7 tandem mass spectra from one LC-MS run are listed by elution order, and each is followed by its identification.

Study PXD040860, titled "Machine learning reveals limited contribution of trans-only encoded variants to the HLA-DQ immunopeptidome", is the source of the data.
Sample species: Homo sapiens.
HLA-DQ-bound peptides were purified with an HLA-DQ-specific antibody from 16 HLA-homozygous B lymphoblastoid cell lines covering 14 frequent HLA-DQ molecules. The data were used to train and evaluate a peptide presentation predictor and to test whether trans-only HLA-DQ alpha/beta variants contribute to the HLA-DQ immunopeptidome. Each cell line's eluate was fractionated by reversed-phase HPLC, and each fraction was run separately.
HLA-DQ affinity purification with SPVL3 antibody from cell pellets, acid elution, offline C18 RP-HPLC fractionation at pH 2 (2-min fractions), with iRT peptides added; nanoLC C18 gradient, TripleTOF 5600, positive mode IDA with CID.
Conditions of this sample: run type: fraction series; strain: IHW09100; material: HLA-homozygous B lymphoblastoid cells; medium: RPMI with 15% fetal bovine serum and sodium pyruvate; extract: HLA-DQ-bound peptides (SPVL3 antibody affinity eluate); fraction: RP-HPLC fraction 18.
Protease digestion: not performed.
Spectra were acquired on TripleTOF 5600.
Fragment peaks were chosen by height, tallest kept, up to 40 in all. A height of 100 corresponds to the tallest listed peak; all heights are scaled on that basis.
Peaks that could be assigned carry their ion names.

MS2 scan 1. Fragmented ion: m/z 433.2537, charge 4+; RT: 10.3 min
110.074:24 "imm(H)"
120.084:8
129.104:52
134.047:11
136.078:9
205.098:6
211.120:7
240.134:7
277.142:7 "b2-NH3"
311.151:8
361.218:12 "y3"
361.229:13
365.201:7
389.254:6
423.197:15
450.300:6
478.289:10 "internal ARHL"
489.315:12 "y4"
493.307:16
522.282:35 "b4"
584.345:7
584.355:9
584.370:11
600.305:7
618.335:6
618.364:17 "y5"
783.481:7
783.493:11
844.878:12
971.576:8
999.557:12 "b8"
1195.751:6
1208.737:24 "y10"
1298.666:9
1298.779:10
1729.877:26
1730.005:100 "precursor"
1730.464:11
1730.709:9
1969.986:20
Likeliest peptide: RHLDARHLIEKSVR (0.90)
Monoisotopic mass: 1728.9860 Da; Intensity explained: 43%; Backbone bonds with an ion: 5 of 13; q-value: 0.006; Stretches of unproven order: R1-D4, A5-L8, S12-R14

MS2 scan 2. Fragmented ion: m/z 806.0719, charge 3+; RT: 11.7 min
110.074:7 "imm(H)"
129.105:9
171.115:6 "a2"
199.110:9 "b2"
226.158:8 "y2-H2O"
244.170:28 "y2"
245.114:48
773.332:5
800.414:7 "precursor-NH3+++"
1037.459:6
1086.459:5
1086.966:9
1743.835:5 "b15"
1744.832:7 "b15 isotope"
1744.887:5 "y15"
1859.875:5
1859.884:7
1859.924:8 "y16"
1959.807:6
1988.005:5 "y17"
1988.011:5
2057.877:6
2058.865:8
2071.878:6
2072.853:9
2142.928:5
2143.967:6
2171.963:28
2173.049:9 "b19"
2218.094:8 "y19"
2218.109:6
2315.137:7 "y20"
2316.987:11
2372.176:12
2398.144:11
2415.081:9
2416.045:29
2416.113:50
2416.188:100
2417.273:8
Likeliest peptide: TPTEKDEYACRVNHVTLSQPK (0.90)
Monoisotopic mass: 2415.1853 Da; Intensity explained: 22%; Backbone bonds with an ion: 7 of 20; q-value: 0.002; Stretches of unproven order: T3-E4, E7-V15, T16-Q19, P20-K21

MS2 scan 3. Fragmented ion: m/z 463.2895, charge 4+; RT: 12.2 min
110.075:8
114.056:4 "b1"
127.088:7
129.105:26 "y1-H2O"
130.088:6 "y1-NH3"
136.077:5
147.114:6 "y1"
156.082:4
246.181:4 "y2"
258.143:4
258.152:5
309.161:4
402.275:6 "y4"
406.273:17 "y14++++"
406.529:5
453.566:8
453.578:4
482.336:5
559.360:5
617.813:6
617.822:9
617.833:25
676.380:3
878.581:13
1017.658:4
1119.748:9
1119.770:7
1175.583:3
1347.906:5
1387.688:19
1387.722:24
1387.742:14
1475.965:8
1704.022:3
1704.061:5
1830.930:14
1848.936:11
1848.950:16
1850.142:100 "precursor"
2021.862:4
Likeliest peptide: [Acetyl]-ADPRVRQIKIKTGVVK (0.90)
Monoisotopic mass: 1849.1262 Da; Intensity explained: 39%; Backbone bonds with an ion: 5 of 15; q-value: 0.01; Stretches of unproven order: P3-T12, G13-V14

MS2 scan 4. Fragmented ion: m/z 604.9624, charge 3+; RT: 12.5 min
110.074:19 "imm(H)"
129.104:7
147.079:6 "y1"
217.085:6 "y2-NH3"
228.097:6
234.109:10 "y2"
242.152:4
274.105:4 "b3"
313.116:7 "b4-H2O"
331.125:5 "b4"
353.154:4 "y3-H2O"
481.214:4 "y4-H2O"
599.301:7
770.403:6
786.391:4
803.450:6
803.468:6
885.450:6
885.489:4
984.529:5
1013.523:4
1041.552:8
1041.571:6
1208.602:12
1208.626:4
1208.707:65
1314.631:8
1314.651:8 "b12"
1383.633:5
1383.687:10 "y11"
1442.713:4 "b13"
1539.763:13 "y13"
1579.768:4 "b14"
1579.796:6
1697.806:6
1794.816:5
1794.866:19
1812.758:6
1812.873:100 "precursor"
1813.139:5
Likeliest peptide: DGTGVVKRWAEDQHSQ (0.99)
Monoisotopic mass: 1811.8551 Da; Intensity explained: 48%; Backbone bonds with an ion: 7 of 15; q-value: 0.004; Stretches of unproven order: D1-T3, V6-D12

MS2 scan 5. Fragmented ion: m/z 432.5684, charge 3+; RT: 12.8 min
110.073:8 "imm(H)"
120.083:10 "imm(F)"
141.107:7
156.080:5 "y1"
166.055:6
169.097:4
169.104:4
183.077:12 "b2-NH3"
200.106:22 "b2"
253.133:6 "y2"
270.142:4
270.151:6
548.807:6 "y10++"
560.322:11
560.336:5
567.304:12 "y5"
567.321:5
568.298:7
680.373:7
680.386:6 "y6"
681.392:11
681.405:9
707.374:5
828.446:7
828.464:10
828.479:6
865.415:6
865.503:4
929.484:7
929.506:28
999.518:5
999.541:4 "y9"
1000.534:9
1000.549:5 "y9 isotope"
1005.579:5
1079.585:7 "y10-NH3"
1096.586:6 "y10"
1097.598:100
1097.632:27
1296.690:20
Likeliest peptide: AQPATFLARSPH (0.90)
Monoisotopic mass: 1294.6782 Da; Intensity explained: 25%; Backbone bonds with an ion: 6 of 11; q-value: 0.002; Stretches of unproven order: A1-Q2, A4-F6, A8-S10

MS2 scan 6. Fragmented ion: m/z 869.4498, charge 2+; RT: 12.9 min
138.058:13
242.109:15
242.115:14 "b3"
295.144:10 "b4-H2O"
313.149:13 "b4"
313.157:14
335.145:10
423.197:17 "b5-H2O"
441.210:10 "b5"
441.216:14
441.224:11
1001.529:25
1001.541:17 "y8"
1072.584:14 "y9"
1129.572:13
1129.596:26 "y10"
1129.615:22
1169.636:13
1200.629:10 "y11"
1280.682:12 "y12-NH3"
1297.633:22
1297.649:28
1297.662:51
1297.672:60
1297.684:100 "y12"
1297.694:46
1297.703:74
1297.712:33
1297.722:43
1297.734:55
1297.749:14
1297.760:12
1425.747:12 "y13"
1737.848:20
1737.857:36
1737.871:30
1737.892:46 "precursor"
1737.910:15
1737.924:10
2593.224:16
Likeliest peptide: SPGAQPAGATVQEQLRQ (0.90)
Monoisotopic mass: 1736.8806 Da; Intensity explained: 30%; Backbone bonds with an ion: 7 of 16; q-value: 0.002; Stretches of unproven order: S1-G3, T10-Q17

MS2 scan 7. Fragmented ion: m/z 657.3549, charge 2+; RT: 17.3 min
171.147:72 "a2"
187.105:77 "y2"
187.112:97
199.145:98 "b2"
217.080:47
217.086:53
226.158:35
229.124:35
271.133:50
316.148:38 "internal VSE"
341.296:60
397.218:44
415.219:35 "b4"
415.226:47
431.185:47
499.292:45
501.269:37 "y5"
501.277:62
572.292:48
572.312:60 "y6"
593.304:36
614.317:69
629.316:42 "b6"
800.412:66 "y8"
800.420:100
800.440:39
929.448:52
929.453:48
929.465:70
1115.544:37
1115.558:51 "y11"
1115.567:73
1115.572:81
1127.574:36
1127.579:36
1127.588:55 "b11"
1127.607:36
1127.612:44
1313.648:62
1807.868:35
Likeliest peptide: VVSEVDIAKADPA (0.99)
Monoisotopic mass: 1312.6874 Da; Intensity explained: 29%; Backbone bonds with an ion: 7 of 12; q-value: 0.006; Stretches of unproven order: S3-E4, K9-D11, P12-A13